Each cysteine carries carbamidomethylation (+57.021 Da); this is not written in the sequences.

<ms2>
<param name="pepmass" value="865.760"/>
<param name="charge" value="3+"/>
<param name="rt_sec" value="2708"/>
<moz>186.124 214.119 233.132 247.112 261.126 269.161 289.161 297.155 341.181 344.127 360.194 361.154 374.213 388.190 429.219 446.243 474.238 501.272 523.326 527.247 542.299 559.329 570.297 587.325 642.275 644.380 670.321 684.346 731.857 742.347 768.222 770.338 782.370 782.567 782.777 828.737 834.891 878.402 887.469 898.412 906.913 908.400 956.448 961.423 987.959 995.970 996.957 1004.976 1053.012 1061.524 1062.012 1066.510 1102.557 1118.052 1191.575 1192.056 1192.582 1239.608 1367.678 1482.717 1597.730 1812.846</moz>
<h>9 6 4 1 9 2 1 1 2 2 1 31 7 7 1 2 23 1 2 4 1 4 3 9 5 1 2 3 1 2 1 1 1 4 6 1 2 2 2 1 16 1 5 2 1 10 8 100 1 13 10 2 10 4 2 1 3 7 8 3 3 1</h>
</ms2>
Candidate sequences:
* NVM(ox)LLPVGSADDGAHSQNEK(gg)LNR	0.99
Modifications: oxidation on M3 and a diglycine remnant of ubiquitin on K20
Molecular formula: C106H175N35O39S
Explained intensity: 83%
Observed mass: 2594.258 Da
Annotation: y18++ at 1004.976 | b3 at 361.154 | b4 at 474.238 | y16++ at 906.913 | y19++ at 1061.524 | y18-H2O++ at 995.970 | y8 at 1102.557 | b5 at 587.325 | internal M(ox)L at 261.126 | a2 at 186.124 | y11 at 1367.678 | y9 at 1239.608 | internal M(ox)LL at 374.213 | b2 at 214.119 | y17++ at 956.448 | internal M(ox)L-CO at 233.132 | internal PVGSAD at 527.247 | y20++ at 1118.052 | a5 at 559.329 | y11++ at 684.346 | b5-NH3 at 570.297 | y12 at 1482.717 | y13 at 1597.730 | y15++ at 878.402 | a4 at 446.243 | y21++ at 1191.575 | b3-NH3 at 344.127 | y14++ at 834.891 | internal PVGS at 341.181 | b5-CH4SO at 523.326 | y6 at 887.469 | b16-NH3++ at 782.370 | b3-CH4SO at 297.155 | internal VM(ox) at 247.112 | y16 at 1812.846 | y4 at 644.380 | y19-NH3++ at 1053.012 | y2 at 289.161 | y16-NH3++ at 898.412 | internal VM(ox)L at 360.194

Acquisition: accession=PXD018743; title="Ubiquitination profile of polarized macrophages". Species sampled: Mus musculus. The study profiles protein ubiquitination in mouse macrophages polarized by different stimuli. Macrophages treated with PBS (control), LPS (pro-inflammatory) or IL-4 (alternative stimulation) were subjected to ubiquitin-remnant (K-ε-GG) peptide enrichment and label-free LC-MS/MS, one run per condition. Sample conditions: material: macrophages; treatment: vehicle (PBS); extract: K-ε-GG ubiquitin remnant peptide enrichment. Enzyme: trypsin. The instrument in this experiment was Q Exactive; ions were fragmented by HCD.